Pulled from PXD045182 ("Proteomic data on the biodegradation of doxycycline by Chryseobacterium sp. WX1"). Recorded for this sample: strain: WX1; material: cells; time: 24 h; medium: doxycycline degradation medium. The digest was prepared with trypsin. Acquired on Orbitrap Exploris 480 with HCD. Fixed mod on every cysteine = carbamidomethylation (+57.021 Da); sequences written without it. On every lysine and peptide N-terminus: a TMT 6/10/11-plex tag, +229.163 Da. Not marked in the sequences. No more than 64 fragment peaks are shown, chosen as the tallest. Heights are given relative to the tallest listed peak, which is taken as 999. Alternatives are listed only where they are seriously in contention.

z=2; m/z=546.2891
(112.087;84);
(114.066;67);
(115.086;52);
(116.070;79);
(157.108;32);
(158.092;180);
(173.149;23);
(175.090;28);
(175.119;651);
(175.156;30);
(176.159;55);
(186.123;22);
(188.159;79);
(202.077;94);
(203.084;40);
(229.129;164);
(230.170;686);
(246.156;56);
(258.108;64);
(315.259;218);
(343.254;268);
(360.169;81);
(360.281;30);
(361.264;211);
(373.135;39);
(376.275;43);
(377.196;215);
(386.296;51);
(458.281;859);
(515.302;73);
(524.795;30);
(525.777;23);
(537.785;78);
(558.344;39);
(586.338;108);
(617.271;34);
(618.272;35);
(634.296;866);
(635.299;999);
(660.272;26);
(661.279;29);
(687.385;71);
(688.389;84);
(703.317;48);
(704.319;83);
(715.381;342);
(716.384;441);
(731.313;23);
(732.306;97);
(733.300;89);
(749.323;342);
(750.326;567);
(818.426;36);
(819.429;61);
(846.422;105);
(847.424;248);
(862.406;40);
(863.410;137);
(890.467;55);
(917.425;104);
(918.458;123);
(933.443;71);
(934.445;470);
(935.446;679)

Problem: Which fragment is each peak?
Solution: y1 +R (175.12), y2 +A (246.16), y3 +M (377.20), y6 +GAE (634.30), y7 +N(deam) (749.32), b1 +L (343.25), b2 +N(deam) (458.28), b3 +G (515.30), b4 +A (586.34), b5 +E (715.38), b6 +M (846.42), y1-H2O (157.11), y1-NH3 (158.09), y2-NH3 (229.13), y3-NH3 (360.17), y6-NH3 (617.27), y7-H2O (731.31), a1 (315.26), a4 (558.34), a5 (687.39), a6 (818.43), internal MA-CO (175.09), internal MA (203.08), internal GAE (258.11), internal N(deam)GAE (373.14), R-NH3 immonium (112.09), tag ion (230.17)

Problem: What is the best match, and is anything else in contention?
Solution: LN(deam)GAEMAR
Match confidence: 0.99

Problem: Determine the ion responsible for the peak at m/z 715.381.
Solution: mz=715.381; ion=b5; description=the first 5 residues (LNGAE), charge 1+

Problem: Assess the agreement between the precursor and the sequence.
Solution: The m/z should be 546.2895 in theory, so the error is -0.7 ppm.